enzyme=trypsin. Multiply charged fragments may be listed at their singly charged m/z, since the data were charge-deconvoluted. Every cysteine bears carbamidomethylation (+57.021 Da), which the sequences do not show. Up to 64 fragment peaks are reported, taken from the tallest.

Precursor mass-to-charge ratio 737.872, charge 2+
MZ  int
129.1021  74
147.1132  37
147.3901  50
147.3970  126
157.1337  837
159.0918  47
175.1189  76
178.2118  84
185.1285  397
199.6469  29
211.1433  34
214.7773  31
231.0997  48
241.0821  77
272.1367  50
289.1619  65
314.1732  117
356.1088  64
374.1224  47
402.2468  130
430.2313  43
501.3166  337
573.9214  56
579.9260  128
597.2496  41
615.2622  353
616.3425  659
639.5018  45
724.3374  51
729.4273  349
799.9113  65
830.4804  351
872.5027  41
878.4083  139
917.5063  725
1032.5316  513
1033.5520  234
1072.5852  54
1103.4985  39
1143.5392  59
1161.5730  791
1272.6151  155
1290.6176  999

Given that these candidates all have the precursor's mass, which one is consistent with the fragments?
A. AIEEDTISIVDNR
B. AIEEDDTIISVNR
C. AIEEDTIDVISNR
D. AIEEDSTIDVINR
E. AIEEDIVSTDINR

D (AIEEDSTIDVINR). The counts of b and y ions that match are 9 for A, 8 for B, 8 for C, 13 for D and 9 for E.

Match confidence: 99%
Peak annotations: 157.13 [a2]; 175.12 [y1]; 185.13 [b2]; 272.14 [y2-NH3]; 289.16 [y2]; 314.17 [b3]; 356.11 [int EED-H2O]; 374.12 [int EED]; 402.25 [y3]; 501.32 [y4]; 616.34 [y5]; 729.43 [y6]; 830.48 [y7]; 917.51 [y8]; 1032.53 [y9]; 1161.57 [y10]; 1272.62 [y11-H2O]; 1290.62 [y11]